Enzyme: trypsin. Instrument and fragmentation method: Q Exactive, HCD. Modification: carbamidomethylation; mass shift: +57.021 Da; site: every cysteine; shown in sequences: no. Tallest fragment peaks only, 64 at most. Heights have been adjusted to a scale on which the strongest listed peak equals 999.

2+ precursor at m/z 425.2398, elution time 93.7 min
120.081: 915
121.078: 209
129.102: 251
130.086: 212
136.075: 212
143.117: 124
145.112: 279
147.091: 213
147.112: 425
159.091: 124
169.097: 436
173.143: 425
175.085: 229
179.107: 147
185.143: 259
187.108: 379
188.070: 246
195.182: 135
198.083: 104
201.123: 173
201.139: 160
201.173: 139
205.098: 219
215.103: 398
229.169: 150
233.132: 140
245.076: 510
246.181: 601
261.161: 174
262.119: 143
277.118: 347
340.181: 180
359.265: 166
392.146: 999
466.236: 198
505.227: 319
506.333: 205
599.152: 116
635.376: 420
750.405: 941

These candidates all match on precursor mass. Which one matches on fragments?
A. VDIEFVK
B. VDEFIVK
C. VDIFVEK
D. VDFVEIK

B, peptide VDEFIVK. b and y ions matched: 5 for A, 7 for B, 4 for C and 4 for D.

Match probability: 99%
Labelled peaks: 392.146 [internal DEF], 750.405 [y6], 120.081 [Imm-F], 246.181 [y2], 147.112 [y1], 635.376 [y5], 215.103 [b2], 187.108 [a2], 505.227 [internal DEFI], 129.102 [y1-H2O], 130.086 [y1-NH3], 506.333 [y4], 359.265 [y3]